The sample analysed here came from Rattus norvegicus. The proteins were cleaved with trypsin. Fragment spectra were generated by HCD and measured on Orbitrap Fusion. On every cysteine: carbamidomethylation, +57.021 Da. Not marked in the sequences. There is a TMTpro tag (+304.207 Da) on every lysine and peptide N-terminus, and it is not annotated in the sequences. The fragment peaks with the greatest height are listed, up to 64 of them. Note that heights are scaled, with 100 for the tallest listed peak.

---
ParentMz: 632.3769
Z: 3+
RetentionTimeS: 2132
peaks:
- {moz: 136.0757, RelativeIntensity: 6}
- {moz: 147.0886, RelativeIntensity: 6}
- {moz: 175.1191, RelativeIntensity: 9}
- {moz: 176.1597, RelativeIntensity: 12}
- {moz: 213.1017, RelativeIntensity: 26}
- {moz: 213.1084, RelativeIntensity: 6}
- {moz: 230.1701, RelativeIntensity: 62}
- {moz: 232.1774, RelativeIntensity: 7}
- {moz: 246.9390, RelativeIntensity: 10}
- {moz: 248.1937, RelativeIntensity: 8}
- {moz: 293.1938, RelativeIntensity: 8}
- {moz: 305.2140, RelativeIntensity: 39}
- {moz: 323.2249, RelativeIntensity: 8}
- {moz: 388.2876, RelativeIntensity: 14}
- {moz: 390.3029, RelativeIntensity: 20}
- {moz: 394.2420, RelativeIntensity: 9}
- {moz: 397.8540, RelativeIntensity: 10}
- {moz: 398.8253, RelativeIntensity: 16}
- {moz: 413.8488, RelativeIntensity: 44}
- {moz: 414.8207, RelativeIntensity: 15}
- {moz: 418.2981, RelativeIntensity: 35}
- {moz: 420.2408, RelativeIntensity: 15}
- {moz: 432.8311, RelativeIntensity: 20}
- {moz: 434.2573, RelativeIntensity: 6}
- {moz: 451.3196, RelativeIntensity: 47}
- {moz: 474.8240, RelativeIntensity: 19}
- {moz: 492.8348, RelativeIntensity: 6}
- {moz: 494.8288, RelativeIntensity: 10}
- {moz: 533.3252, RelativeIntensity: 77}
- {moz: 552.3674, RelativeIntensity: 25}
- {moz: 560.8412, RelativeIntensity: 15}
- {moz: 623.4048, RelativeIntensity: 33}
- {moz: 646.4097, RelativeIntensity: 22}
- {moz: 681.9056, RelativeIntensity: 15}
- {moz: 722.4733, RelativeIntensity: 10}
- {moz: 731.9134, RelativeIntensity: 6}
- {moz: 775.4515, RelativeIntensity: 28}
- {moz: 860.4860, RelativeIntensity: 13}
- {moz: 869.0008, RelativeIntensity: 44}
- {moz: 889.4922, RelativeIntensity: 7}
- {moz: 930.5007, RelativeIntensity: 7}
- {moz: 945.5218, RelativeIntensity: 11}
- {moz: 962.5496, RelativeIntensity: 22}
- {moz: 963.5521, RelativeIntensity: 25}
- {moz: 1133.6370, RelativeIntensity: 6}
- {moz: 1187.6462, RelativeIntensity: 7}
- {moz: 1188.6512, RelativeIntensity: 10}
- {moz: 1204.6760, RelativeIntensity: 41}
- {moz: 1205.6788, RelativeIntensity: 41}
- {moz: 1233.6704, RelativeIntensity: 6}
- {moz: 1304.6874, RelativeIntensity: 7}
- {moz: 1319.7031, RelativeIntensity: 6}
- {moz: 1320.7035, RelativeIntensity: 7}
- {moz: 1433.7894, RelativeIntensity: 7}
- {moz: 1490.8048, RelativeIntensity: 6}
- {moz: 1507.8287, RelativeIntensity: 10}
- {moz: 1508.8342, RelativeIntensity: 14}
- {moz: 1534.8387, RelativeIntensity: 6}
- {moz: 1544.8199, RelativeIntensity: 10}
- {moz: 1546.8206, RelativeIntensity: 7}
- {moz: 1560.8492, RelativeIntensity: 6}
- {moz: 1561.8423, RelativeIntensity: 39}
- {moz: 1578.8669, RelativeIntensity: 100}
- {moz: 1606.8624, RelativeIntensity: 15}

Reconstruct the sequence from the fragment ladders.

Neutral precursor mass: 1894.109 Da, from m/z 632.3769 at charge 3+.

y ions read from the C-terminal end; the starting point is water plus a proton (19.018):
y1 451.3196: +432.3018 = K(+304.21)
y2 552.3674: +101.0478 = T
y3 623.4048: +71.0374 = A
y4 722.4733: +99.0685 = V
Difference between MH+ and the last y ion: 1172.64 = unidentified residues

b ions in order from the N-terminus, measured from a proton (1.007):
b1 418.2981: +417.2908 = L/I with the terminal +304.21
b2 533.3252: +115.0271 = D
b3 646.4097: +113.0845 = L/I
b4 775.4515: +129.0418 = E
b5 889.4922: +114.0407 = N

Given the precursor mass, the b ion at 889.4922 and the y ion at 722.4733 break bonds that are 284.16 apart: maybe Q + R; order not shown

Result: LDLEN[gap 284.16]VATK, incomplete where a mass is shown. L is written for L/I.

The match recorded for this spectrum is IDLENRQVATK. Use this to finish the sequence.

Gap 284.16 -> RQ (284.160)
Total: 1894.113 Da calculated, 1894.109 Da from the precursor.

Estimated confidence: confident
Ion assignments: 533.3252 (b2+); 451.3196 (y1+); 305.2140 (intact tag); 418.2981 (b1+); 623.4048 (y3+); 775.4515 (b4+); 552.3674 (y2+); 646.4097 (b3+); 390.3029 (a1+); 560.8412 (y7++); 681.9056 (y9++); 722.4733 (y4+); 889.4922 (b5+)